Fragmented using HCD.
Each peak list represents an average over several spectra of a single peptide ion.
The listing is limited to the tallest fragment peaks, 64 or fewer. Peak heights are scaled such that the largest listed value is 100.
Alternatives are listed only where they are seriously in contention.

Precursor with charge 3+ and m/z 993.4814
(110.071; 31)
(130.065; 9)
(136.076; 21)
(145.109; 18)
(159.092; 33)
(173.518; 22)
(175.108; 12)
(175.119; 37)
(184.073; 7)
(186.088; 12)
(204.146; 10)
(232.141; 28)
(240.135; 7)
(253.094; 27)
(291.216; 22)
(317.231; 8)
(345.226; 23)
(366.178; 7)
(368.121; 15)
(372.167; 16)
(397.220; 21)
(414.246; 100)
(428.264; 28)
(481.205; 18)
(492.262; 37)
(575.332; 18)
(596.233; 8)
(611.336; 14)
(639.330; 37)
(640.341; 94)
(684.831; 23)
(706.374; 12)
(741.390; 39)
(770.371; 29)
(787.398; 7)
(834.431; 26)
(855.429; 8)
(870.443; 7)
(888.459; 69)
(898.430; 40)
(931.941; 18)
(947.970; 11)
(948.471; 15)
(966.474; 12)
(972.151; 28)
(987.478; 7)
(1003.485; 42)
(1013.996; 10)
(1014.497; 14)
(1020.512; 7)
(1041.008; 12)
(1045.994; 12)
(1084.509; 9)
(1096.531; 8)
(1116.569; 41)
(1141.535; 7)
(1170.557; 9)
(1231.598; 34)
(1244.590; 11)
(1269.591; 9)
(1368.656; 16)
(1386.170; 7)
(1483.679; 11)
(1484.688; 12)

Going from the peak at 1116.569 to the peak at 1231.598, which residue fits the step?
The two peaks differ by 115.029; this matches aspartate (D), residue mass 115.027.

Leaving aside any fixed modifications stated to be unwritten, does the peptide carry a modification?
Yes, as follows: an iTRAQ 4-plex tag on the N-terminus and oxidation on M3.

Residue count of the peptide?
Length: 24 residues.

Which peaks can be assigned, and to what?
175.119: y1+ +R | 414.246: y4+ +PAA | 640.341: y6+ +PE | 741.390: y7+ +T | 888.459: y8+ +F | 1003.485: y9+ +D | 1116.569: y10+ +L | 1231.598: y11+ +D | 1368.656: y12+ +H | 684.831: y12++ | 1483.679: y13+ +D | 855.429: y15++ +LL | 947.970: y17++ +GQ | 1041.008: y18++ +W | 1170.557: y20++ +MQ | 232.141: b1+ +(itraq4)-S | 345.226: b2+ +L | 492.262: b3+ +M(ox) | 639.330: b4+ +F | 770.371: b5+ +M | 898.430: b6+ +Q | 1084.509: b7+ +W | 1141.535: b8+ +G | 1269.591: b9+ +Q | 931.941: b14++ | 1045.994: b16++ +LD | 397.220: y4-NH3+ | 870.443: y8-H2O+ | 1096.531: y19-NH3++ | 428.264: b3-CH4SO+ | 575.332: b4-CH4SO+ | 706.374: b5-CH4SO+ | 834.431: b6-CH4SO+ | 1020.512: b7-CH4SO+ | 204.146: a1+ | 317.231: a2+ | 611.336: a4+ | 972.151: precursor-CH4SO+++ | 987.478: precursor-H2O+++ | 186.088: internal GQ | 240.135: internal PAA | 253.094: internal DH | 366.178: internal LDH | 368.121: internal DHD | 372.167: internal QWG | 481.205: internal LDHD | 110.071: imm H | 159.092: imm W | 145.109: tag ion | 948.471: y17++ isotope | 1484.688: y13+ isotope

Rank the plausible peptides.
(itraq4)-SLM(ox)FMQWGQLLDHDLDFTPEPAAR
Confidence: 0.99
Runners-up: none

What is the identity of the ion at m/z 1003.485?
The identity of the m/z 1003.485 peak is y9+: the last 9 residues (DFTPEPAAR), charge 1+.

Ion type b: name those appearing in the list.
b1, b2, b3, b4, b5, b6, b7, b8, b9, b14 and b16.